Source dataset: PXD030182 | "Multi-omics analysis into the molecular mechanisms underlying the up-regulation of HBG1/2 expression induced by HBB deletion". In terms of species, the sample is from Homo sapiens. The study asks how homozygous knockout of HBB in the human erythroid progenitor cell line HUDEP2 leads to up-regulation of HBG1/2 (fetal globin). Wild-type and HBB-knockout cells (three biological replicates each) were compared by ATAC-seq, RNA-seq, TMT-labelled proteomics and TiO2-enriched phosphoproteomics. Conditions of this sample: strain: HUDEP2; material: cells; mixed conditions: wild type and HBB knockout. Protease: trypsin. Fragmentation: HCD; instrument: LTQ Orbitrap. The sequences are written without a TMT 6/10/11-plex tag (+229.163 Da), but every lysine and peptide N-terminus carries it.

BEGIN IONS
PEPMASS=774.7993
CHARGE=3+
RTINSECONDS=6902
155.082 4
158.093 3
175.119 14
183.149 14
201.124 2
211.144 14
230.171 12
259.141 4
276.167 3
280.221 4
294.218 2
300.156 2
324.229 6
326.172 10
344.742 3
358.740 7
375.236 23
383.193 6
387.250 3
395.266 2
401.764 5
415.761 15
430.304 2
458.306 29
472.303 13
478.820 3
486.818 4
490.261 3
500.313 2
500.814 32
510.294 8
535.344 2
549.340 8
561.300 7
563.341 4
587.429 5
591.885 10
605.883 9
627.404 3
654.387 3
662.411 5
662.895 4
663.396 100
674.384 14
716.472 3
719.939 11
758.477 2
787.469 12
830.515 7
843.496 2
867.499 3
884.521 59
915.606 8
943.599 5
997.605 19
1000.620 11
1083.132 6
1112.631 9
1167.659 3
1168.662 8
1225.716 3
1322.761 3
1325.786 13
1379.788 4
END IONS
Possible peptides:
#1 KEGGLGPLN(deam)IPLLADVTR: 99%
Chemical formula: C99[13C]8H182N24[15N]2O30; Backbone bonds with an ion: 17 of 17; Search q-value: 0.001; Neutral mass: 2321.376 Da
Matched peaks:
155.082 GP internal
158.093 y1-NH3
175.119 y1
183.149 PL-CO internal
201.124 VT internal
211.144 PL internal
230.171 cleaved tag
259.141 y2-NH3
276.167 y2
294.218 b1++
300.156 LAD internal
324.229 IPL internal
326.172 PLN(deam) internal
358.740 b2++
375.236 y3
383.193 GPLN(deam) internal
387.250 b3++
395.266 PLLA internal
415.761 b4++
472.303 b5++
490.261 y4
500.814 b6++
510.294 PLLAD internal
549.340 b7++
561.300 y5
587.429 b1
605.883 b8++
654.387 b9-H2O++
663.396 b9++
674.384 y6
716.472 b2
719.939 b10++
787.469 y7
830.515 b4
867.499 y8-NH3
884.521 y8
915.606 a5
943.599 b5
997.605 y9
1000.620 b6
1112.631 y10
1225.716 y11
1322.761 y12
1325.786 b9
1379.788 y13